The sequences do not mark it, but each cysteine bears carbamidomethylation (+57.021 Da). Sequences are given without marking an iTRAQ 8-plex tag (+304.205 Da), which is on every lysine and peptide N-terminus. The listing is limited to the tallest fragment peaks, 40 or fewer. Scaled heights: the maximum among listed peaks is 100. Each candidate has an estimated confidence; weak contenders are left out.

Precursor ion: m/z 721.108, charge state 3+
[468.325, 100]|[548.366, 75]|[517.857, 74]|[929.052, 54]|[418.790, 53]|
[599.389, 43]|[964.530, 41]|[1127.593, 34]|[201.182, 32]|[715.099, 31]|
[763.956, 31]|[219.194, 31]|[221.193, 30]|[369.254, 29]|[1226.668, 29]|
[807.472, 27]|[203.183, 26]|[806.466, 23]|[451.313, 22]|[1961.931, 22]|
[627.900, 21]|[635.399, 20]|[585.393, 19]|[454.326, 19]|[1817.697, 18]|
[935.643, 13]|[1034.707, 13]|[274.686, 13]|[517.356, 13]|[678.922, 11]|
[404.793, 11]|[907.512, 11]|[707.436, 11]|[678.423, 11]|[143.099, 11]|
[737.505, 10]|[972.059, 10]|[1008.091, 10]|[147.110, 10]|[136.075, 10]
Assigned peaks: {"451.313": "y1", "548.366": "y2", "274.686": "y2++", "635.399": "y3", "806.466": "y5", "907.512": "y6", "964.530": "y7", "1127.593": "y8", "1226.668": "y9", "737.505": "b1", "369.254": "b1++", "418.790": "b2++", "935.643": "b3", "468.325": "b3++", "1034.707": "b4", "517.857": "b4++", "599.389": "b5++", "627.900": "b6++", "678.423": "b7++", "763.956": "b9++", "807.472": "b10++", "715.099": "parent-H2O+++", "136.075": "Y immonium", "678.922": "b7++ isotope"}
Sequence: KVVVYGTGNSPK
Assignment confidence: high
Runners-up: none close
Molecular formula: C77[13C]21H165N24[15N]3O26 | Share of listed intensity explained: 70% | Bond coverage: 10 of 11 | Measured neutral mass: 2160.302 Da | Residues whose order the peaks leave open: G8-N9

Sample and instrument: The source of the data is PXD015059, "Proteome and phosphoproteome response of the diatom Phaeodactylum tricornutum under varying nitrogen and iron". Sample from Phaeodactylum tricornutum. Sample conditions: material: cells; fraction: fraction 3. Data acquired on LTQ Orbitrap Velos.